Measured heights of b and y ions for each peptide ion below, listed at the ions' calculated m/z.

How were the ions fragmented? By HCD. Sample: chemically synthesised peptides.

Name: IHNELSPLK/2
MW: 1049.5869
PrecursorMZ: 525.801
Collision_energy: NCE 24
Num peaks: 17
147.113 100 y1
251.150 559 b2
260.197 10 y2
357.250 120 y3
365.193 50 b3
396.206 20 b7²⁺
444.282 70 y4
469.259 999 y8²⁺
494.236 50 b4
557.366 60 y5
607.320 50 b5
686.408 70 y6
694.352 70 b6
791.405 20 b7
800.451 709 y7
904.489 60 b8
937.510 30 y8

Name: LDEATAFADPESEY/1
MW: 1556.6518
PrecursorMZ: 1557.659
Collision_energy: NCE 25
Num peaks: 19
398.156 30 y3
429.198 30 b4
530.246 90 b5
601.283 300 b6
624.251 999 y5
739.278 320 y6
748.351 320 b7
810.315 140 y7
819.388 290 b8
934.415 829 b9
957.384 290 y8
1028.421 130 y9
1031.468 10 b10
1129.468 70 y10
1160.511 110 b11
1200.505 20 y11
1247.543 70 b12
1329.548 20 y12
1376.585 160 b13

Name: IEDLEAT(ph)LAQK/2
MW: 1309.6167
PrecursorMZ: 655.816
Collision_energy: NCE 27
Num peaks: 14
147.113 160 y1
243.134 789 b2
275.171 80 y2
346.208 240 y3
358.161 659 b3
459.293 150 y4
471.245 90 b4
600.288 80 b5
640.307 70 y5
711.344 200 y6
840.386 220 y7
953.470 230 y8
1068.497 999 y9
1197.540 210 y10